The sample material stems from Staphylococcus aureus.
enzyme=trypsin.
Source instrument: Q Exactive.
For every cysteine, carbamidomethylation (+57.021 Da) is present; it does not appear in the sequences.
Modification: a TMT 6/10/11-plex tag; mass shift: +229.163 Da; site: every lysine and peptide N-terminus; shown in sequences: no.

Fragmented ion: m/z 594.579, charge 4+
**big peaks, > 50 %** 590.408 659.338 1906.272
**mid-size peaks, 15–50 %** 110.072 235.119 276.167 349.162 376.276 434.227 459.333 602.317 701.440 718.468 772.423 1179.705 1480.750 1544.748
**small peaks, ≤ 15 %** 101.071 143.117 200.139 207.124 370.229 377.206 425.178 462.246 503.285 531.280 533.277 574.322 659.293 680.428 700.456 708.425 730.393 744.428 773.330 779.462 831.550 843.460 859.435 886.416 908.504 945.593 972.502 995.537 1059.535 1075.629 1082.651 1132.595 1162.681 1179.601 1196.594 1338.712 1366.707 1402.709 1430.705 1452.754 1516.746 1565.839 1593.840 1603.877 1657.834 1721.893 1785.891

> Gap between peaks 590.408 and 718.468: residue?
That is a gap of 128.060, so it matches glutamine (Q) (residue mass 128.059).

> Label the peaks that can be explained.
376.276 is y1 +K, 590.408 is y3 +IT, 718.468 is y4 +Q, 831.550 is y5 +I, 945.593 is y6 +N, 1082.651 is y7 +H, 1179.705 is y8 +P, 1603.877 is y12, 377.206 is b1 +M[Oxidation], 434.227 is b2 +G, 531.280 is b3 +P, 602.317 is b4 +A, 659.338 is b5 +G, 772.423 is b6 +L, 843.460 is b7 +A, 972.502 is b8 +E, 1059.535 is b9 +S, 1196.594 is b10 +H, 1430.705 is b12 +PH, 1544.748 is b13 +N, 1657.834 is b14 +I, 1785.891 is b15 +Q, 700.456 is y4-H2O, 701.440 is y4-NH3, 1162.681 is y8-NH3, 370.229 is b2-CH4SO, 708.425 is b6-CH4SO, 779.462 is b7-CH4SO, 908.504 is b8-CH4SO, 995.537 is b9-CH4SO, 1132.595 is b10-CH4SO, 1366.707 is b12-CH4SO, 1480.750 is b13-CH4SO, 1593.840 is b14-CH4SO, 1721.893 is b15-CH4SO, 503.285 is a3, 574.322 is a4, 744.428 is a6, 1402.709 is a12, 1516.746 is a13, 207.124 is internal-HP-CO, 235.119 is internal-HP, 349.162 is internal-PHN, 425.178 is internal-AESH, 462.246 is internal-PHNI, 101.071 is immonium Q, 110.072 is immonium H

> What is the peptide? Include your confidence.
M[Oxidation]GPAGLAESHPHNIQITK (99%)